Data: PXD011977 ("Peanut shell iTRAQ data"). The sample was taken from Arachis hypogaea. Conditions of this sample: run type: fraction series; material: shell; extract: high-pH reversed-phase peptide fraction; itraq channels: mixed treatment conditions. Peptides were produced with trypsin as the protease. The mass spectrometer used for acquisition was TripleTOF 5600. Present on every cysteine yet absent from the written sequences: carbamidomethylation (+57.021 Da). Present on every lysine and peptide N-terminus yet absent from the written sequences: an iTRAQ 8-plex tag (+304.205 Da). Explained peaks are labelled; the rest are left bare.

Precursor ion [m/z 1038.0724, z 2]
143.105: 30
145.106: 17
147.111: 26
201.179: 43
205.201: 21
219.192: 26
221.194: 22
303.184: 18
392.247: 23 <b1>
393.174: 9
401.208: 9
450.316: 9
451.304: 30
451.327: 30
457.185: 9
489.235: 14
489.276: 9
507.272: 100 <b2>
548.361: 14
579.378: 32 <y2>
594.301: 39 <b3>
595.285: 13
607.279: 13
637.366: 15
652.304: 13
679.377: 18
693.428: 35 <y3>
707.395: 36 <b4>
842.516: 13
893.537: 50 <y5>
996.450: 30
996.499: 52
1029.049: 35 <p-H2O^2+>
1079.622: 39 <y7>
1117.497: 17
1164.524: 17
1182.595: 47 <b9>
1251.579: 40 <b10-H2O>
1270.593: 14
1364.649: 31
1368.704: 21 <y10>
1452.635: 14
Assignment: SDSISSDSVSINQK - 99%
Mods: only the fixed ones
Calculated monoisotopic mass: 2074.1004 Da
Backbone bonds with an ion: 8 of 13
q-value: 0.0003